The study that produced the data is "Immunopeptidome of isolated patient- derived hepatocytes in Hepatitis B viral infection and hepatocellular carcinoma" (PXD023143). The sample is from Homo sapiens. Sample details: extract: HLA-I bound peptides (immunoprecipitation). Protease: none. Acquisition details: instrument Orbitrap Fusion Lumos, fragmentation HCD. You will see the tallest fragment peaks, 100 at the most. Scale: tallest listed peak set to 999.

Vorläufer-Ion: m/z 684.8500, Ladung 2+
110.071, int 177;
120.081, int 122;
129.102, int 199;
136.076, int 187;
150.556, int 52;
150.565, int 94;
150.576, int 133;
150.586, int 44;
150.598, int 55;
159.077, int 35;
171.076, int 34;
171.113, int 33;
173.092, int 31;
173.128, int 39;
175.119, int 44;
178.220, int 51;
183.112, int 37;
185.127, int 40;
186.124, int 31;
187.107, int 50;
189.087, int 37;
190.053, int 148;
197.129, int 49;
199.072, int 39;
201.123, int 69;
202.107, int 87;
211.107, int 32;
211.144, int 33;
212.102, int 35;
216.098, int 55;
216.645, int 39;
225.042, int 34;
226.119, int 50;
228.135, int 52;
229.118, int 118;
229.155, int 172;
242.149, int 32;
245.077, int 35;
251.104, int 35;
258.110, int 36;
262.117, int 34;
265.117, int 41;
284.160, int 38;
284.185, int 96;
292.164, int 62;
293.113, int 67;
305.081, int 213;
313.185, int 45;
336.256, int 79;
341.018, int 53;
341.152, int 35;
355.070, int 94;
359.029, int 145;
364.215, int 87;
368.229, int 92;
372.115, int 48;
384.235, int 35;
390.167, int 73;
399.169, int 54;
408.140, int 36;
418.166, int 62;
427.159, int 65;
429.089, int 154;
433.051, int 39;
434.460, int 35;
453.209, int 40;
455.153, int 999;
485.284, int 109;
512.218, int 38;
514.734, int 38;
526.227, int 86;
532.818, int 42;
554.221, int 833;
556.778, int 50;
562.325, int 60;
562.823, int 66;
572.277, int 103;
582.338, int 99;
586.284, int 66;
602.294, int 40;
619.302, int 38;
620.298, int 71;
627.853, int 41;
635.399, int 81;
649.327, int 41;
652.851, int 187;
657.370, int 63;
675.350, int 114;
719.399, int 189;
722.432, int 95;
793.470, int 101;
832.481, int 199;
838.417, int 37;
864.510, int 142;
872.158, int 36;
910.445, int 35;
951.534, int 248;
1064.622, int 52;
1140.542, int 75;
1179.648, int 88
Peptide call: [+42.0106]-M[+15.9949]DLSAASHRIPL (confidence 99%)
PTMs: acetylation on the N-terminus and oxidation on M1 | Formula: C58H97N17O19S | Mass error: -0.9 ppm | Measured neutral mass: 1367.685 Da
Fragment ions:
m/z 951.53: y9
m/z 305.08: b2
m/z 652.85: precursor-CH4SO^2
m/z 110.07: immonium H
m/z 229.16: y2
m/z 190.05: b1
m/z 864.51: y8
m/z 793.47: y7
m/z 722.43: y6
m/z 1179.65: y11
m/z 635.40: y5
m/z 1140.54: b10
m/z 390.17: a3
m/z 418.17: b3
m/z 1064.62: y10
m/z 532.82: y10^2
m/z 619.30: b11^2
m/z 211.14: y2-H2O